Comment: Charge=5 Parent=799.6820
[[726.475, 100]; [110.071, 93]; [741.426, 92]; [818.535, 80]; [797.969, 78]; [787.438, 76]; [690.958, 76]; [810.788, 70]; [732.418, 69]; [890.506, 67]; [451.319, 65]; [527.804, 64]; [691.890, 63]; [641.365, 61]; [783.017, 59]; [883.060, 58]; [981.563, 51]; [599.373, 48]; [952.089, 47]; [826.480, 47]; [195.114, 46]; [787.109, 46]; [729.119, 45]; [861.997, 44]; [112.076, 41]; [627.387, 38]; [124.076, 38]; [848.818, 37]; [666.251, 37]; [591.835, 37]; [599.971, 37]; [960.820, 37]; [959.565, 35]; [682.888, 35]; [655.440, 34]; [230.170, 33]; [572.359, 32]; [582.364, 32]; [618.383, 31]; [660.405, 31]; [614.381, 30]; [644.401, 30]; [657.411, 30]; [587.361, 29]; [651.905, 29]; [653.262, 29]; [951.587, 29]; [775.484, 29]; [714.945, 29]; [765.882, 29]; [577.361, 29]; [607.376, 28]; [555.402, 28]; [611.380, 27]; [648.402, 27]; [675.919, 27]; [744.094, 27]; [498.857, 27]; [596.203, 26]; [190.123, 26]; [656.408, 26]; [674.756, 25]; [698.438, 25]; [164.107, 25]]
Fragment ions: y1 +K[+304.2071] (451.319) | y3++ +LK[+304.2071] (498.857) | y4++ +L (555.402) | y6++ +AE (655.440) | y7++ +A (690.958) | y8++ +A (726.475) | y9++ +L (783.017) | y10++ +A (818.535) | y11++ +E (883.060) | y12++ +H (951.587) | b4++ (527.804) | b5++ +Q (591.835) | b6++ +V (641.365) | b7++ +T (691.890) | b8++ +V (741.426) | b9++ +I (797.969) | b10++ +G (826.480) | b11++ +A (861.997) | b12++ +G (890.506) | b16+++ (744.094) | b17+++ +E (787.109) | b18+++ +A (810.788) | b7-H2O++ (682.888) | b8-H2O++ (732.418) | b14-H2O++ (981.563) | Imm-H (110.071) | b17+++ isotope (787.438) | y12++ isotope (952.089)
Rank 1: [+304.2071]-SK[+304.2071]DDQVTVIGAGVTLHEALAAAELLK[+304.2071]K[+304.2071] (0.99)
Elemental formula: C154[13C]28H309N37[15N]8O52
Share of listed intensity explained: 58%
Bonds covered: 19 of 26

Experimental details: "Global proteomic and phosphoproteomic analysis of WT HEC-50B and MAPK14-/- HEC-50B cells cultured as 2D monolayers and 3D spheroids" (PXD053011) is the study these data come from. Organism(s): Homo sapiens. Proteolytic enzyme: trypsin. Acquisition: HCD on Orbitrap Exploris 480.